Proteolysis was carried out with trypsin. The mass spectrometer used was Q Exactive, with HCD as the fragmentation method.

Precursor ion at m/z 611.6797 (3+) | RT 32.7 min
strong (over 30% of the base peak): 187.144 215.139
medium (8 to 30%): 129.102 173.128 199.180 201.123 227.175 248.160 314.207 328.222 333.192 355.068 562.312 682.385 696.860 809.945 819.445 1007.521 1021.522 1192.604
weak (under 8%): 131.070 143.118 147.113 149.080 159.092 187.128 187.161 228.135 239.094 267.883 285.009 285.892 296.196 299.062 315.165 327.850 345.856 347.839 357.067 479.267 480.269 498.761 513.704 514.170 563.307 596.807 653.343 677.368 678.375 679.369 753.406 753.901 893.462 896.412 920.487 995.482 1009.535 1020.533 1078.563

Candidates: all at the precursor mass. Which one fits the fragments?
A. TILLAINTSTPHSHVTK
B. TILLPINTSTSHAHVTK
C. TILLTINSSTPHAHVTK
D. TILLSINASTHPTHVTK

Select D (TILLSINASTHPTHVTK).

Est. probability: 99%
Peak identities: 147.113 (y1) | 248.160 (y2) | 682.385 (y6) | 819.445 (y7) | 920.487 (y8) | 1007.521 (y9) | 1078.563 (y10) | 1192.604 (y11) | 596.807 (y11²⁺) | 653.343 (y12²⁺) | 696.860 (y13²⁺) | 753.406 (y14²⁺) | 809.945 (y15²⁺) | 215.139 (b2) | 328.222 (b3) | 129.102 (y1-H2O) | 187.144 (a2) | 173.128 (LS-CO internal) | 199.180 (IL-CO internal) | 201.123 (LS internal) | 227.175 (IL internal) | 228.135 (IN internal) | 296.196 (LLS-H2O internal) | 314.207 (LLS internal) | 315.165 (SIN internal) | 753.901 (y14²⁺ 13C)